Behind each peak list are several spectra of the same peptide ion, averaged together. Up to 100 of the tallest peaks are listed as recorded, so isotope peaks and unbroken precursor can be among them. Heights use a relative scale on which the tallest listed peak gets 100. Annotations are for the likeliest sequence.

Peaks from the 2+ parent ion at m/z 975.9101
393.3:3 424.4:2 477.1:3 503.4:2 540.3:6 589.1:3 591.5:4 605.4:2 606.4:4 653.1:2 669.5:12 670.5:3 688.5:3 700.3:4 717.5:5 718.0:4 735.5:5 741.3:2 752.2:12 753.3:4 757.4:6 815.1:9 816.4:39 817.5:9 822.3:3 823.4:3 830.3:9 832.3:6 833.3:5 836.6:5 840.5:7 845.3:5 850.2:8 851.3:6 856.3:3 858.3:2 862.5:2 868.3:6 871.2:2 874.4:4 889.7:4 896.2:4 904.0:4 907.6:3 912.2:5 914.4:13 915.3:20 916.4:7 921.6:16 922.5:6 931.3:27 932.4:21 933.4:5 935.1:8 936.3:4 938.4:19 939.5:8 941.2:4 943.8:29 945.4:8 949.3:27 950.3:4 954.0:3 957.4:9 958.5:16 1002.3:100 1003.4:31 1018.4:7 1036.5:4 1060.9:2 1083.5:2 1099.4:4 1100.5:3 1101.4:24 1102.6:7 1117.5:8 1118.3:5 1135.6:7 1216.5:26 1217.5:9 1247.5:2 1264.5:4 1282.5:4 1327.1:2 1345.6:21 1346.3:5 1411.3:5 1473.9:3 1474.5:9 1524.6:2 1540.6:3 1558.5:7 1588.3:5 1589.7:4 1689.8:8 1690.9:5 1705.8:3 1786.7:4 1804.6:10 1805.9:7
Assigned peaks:
m/z 393.3: y3
m/z 540.3: y4
m/z 669.5: y5
m/z 816.4: y6
m/z 915.3: y7
m/z 1002.3: y8
m/z 1101.4: y9
m/z 1216.5: y10
m/z 1345.6: y11
m/z 1474.5: y12
m/z 1689.8: y14
m/z 845.3: y14++
m/z 477.1: b4
m/z 850.2: b7
m/z 949.3: b8
m/z 1036.5: b9
m/z 1282.5: b11
m/z 1558.5: b13
m/z 1804.6: b15
m/z 1083.5: y9-H2O
m/z 589.1: b5-NH3
m/z 832.3: b7-H2O
m/z 931.3: b8-H2O
m/z 1018.4: b9-H2O
m/z 1117.5: b10-H2O
m/z 1264.5: b11-H2O
m/z 1540.6: b13-H2O
m/z 1786.7: b15-H2O
m/z 822.3: a7
m/z 670.5: y5 13C
m/z 817.5: y6 13C
m/z 916.4: y7 13C
m/z 950.3: b8 13C
m/z 1003.4: y8 13C
m/z 1102.6: y9 13C
m/z 1217.5: y10 13C
m/z 1690.9: y14 13C
ID: TC(cam)TNEEDVSVM(ox)EM(ox)FVK (99%)
Mods: carbamidomethylation on C2, oxidation on M11 and oxidation on M13
Elemental formula: C79H127N19O32S3
Explained intensity: 56%
Cleavages seen: 12 of 15
Protein match: Probable NAD-specific glutamate dehydrogenase (gdh2, Q9USN5)
Species: Schizosaccharomyces pombe

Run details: The sample was obtained from Schizosaccharomyces pombe. These are CID spectra. Fragment m/z values are accurate only to about 0.5.